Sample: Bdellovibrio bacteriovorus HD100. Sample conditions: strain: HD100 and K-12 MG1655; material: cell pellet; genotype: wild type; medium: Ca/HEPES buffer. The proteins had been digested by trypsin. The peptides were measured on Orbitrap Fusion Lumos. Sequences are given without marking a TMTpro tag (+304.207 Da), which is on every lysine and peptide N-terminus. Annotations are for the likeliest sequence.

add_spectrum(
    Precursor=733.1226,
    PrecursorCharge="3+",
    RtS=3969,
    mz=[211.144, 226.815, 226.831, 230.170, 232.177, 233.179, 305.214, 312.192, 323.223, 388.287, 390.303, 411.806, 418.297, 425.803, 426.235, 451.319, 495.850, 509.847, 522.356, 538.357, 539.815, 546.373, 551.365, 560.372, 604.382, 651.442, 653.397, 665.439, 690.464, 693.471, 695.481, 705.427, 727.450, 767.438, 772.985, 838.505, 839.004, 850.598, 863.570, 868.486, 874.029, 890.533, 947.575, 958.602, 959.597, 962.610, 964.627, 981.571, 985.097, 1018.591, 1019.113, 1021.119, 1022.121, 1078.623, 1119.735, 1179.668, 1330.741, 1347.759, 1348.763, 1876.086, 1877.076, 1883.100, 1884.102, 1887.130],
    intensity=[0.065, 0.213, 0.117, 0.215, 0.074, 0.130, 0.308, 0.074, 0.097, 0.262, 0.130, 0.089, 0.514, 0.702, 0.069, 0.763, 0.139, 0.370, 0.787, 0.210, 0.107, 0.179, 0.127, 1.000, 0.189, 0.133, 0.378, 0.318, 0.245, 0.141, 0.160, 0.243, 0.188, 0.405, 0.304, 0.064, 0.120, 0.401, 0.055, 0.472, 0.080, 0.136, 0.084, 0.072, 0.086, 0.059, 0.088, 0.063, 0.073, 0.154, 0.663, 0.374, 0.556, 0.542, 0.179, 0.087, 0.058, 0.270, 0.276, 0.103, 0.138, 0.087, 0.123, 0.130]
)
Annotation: y1 (451.319), y2 (522.356), y3 (653.397), y4 (767.438), y5 (868.486), y6 (981.571), y7 (1078.623), y7++ (539.815), y8 (1179.668), y10 (1347.759), y11++ (890.533), b1 (418.297), b2 (850.598), b2++ (425.803), b4++ (509.847), b5 (1119.735), b5++ (560.372), b7++ (665.439), b9++ (772.985), b10++ (838.505), b11++ (874.029), y5-NH3++ (426.235), y10-NH3 (1330.741), b5-H2O++ (551.365), a1 (390.303), prec-NH3+++ (727.450), internal-PL (211.144), internal-TPL (312.192), tag ion (305.214), b10++ M+1 (839.004), y10 M+1 (1348.763)
Proposed sequence: LKPATPLTNMAK
Match confidence: 99%
Share of listed intensity explained: 62% | Backbone bonds with an ion: 10 of 11 | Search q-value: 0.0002 | Protein match: enoyl-CoA hydratase (Bd1836, Q6MM12) | Precursor neutral mass: 2196.346 Da | Stretches of unproven order: P3-A4